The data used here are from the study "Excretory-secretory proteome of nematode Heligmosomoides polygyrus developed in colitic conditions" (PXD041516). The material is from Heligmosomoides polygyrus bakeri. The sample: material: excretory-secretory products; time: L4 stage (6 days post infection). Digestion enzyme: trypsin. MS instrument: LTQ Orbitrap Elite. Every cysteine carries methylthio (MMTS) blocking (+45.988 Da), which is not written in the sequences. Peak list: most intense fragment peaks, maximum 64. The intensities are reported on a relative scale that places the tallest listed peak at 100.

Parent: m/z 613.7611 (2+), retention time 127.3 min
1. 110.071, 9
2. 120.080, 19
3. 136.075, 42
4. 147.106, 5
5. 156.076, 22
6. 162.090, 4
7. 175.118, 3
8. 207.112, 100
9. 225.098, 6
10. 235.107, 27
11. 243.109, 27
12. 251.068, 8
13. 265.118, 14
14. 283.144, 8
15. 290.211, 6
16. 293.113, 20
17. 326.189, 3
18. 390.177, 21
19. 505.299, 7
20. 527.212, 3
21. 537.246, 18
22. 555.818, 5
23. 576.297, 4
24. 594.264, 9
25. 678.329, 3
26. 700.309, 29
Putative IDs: {"SFYEYFFSH": 0.99}
Cleavages seen: 6 of 8 | Observed mass: 1225.508 Da | Order not shown by the fragments: S1-F2, Y3-E4
Peak identities:
156.076 → y1
243.109 → y2
390.177 → y3
537.246 → y4
700.309 → y5
235.107 → b2
527.212 → b4
225.098 → y2-H2O
207.112 → a2
265.118 → int(YE-CO)
293.113 → int(YE)
110.071 → imm(H)
120.080 → imm(F)
136.075 → imm(Y)